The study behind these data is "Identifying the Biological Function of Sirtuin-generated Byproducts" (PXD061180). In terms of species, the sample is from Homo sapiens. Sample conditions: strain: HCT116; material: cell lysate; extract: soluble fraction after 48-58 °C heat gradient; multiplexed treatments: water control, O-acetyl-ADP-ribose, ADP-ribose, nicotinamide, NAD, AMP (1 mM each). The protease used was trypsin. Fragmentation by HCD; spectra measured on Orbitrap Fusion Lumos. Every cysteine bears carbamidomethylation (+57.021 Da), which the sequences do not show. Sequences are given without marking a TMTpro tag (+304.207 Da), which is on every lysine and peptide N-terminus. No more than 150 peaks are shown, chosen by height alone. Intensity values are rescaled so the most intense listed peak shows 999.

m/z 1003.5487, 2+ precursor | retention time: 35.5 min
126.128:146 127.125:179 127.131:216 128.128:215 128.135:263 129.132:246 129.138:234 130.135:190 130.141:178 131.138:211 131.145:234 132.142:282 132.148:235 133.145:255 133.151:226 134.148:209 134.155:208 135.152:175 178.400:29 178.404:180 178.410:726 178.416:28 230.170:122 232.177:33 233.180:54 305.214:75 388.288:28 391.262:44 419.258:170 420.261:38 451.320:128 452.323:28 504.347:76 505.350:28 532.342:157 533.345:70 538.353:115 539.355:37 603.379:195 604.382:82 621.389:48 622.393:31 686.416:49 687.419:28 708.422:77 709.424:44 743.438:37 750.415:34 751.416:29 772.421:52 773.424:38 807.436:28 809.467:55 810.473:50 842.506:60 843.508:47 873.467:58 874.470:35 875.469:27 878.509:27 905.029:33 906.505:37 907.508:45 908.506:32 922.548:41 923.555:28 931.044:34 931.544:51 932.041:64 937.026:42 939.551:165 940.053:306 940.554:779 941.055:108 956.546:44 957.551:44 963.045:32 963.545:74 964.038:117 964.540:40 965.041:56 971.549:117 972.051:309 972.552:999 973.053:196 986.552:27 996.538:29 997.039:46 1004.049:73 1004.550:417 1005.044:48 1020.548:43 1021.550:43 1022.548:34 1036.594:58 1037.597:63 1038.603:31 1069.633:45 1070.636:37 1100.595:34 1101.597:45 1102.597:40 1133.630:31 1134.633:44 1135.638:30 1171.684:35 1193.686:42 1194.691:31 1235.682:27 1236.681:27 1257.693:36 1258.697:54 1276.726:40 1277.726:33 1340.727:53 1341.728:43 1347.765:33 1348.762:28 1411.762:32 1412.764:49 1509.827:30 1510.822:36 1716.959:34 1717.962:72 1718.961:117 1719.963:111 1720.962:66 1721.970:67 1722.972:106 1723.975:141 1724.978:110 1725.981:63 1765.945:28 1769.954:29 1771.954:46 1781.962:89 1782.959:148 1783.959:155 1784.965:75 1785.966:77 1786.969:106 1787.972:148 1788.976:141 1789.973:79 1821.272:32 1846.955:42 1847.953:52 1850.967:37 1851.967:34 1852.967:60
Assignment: NLAM[Oxidation]GVNLTSM[Oxidation]SK
P(correct): 90%
Chemical formula: C72[13C]14H150N18[15N]4O27S2 | Theoretical neutral mass: 2005.0833 Da | Cleavages seen: 11 of 12 | Protein's organism: Homo sapiens | Neutral mass: 2005.083 Da
Interpreted peaks: 451.320 y1, 538.353 y2, 772.421 y4, 873.467 y5, 986.552 y6, 1100.595 y7, 419.258 b1, 532.342 b2, 603.379 b3, 750.415 b4, 807.436 b5, 906.505 b6, 1020.548 b7, 1133.630 b8, 621.389 y3-CH4SO, 708.422 y4-CH4SO, 809.467 y5-CH4SO, 922.548 y6-CH4SO, 1036.594 y7-CH4SO, 686.416 b4-CH4SO, 743.438 b5-CH4SO, 842.506 b6-CH4SO, 956.546 b7-CH4SO, 1069.633 b8-CH4SO, 391.262 a1, 504.347 a2, 878.509 a6, 971.549 precursor-CH4SO^2+, 305.214 tag ion, 126.128 reporter, 127.125 reporter, 127.131 reporter, 128.128 reporter, 128.135 reporter, 129.132 reporter, 129.138 reporter, 130.135 reporter, 130.141 reporter, 131.138 reporter, 131.145 reporter, 132.142 reporter, 132.148 reporter, 133.145 reporter, 133.151 reporter, 134.148 reporter, 134.155 reporter, 135.152 reporter, 420.261 b1 iso1, 452.323 y1 iso1, 505.350 a2 iso1, 533.345 b2 iso1, 539.355 y2 iso1, 604.382 b3 iso1, 622.393 y3-CH4SO iso1, 687.419 b4-CH4SO iso1, 709.424 y4-CH4SO iso1, 751.416 b4 iso1, 773.424 y4 iso1, 810.473 y5-CH4SO iso1, 843.508 b6-CH4SO iso1, 874.470 y5 iso1, 875.469 y5 iso2, 923.555 y6-CH4SO iso1, 957.551 b7-CH4SO iso1, 1021.550 b7 iso1, 1022.548 b7 iso2, 1037.597 y7-CH4SO iso1, 1038.603 y7-CH4SO iso2, 1070.636 b8-CH4SO iso1, 1101.597 y7 iso1, 1102.597 y7 iso2, 1134.633 b8 iso1, 1135.638 b8 iso2